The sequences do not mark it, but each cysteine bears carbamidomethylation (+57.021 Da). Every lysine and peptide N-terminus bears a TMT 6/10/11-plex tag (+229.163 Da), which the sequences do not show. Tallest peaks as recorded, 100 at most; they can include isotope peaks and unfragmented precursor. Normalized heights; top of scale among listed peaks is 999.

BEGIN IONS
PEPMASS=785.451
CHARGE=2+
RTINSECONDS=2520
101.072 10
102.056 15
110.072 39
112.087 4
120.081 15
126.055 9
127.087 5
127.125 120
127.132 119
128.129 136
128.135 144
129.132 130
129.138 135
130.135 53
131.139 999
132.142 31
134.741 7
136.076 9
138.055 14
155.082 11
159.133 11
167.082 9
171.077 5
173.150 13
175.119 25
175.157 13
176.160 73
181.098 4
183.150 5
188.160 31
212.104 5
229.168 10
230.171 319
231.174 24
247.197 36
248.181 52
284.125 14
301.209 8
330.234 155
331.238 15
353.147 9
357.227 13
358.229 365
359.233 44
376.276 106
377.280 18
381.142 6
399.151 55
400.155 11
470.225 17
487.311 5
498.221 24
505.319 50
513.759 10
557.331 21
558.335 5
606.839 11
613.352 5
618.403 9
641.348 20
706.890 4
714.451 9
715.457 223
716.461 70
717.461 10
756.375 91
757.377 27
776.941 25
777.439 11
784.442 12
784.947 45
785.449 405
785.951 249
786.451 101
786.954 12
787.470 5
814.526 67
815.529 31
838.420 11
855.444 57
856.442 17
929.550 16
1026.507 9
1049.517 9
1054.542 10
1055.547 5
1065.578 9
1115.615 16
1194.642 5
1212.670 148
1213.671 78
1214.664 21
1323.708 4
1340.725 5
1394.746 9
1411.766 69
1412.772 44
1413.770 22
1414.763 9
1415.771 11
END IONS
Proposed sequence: QPGEDVPIEK, confident
Formula: C64[13C]8H118N14[15N]2O22; Calculated monoisotopic mass: 1568.8816 Da; Matched intensity: 86%; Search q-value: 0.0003; Protein's organism: Oreochromis niloticus; Measured neutral mass: 1568.887 Da
Peak identities: 131.14 = reporter ion; 785.45 = precursor^2; 358.23 = b1; 230.17 = whole tag; 785.95 = precursor^2+i; 715.46 = y4; 330.23 = a1; 1212.67 = y9; 128.14 = reporter ion; 128.13 = reporter ion; 129.14 = reporter ion; 129.13 = reporter ion; 127.13 = reporter ion; 127.13 = reporter ion; 376.28 = y1; 786.45 = precursor^2+2i; 756.38 = b5; 1213.67 = y9+i; 716.46 = y4+i; 814.53 = y5; 855.44 = b6; 399.15 = internal PGED; 130.14 = reporter ion; 505.32 = y2; 359.23 = b1+i; 132.14 = reporter ion+i; 815.53 = y5+i; 757.38 = b5+i; 776.94 = precursor-NH3^2; 498.22 = internal PGEDV; 231.17 = whole tag+i; 1214.66 = y9+2i; 641.35 = b4; 377.28 = y1+i; 856.44 = b6+i; 929.55 = y6; 1115.62 = y8; 102.06 = imm E; 331.24 = a1+i; 284.13 = internal PGE; 786.95 = precursor^2+3i; 838.42 = b6-NH3; 777.44 = precursor-NH3^2+i; 155.08 = internal PG; 400.16 = internal PGED+i; 606.84 = y9^2; 101.07 = imm Q; 717.46 = y4+2i; 618.40 = y3; 1065.58 = b8; 487.31 = y2-H2O; 613.35 = a4; 127.09 = internal PG-CO

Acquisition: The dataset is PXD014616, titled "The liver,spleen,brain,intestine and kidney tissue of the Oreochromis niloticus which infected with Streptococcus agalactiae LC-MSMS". Origin (species): Oreochromis niloticus niloticus. Conditions of this sample: fraction: 5. Proteolytic enzyme: trypsin. Mass spectrometer: Q Exactive. Fragmentation method: HCD.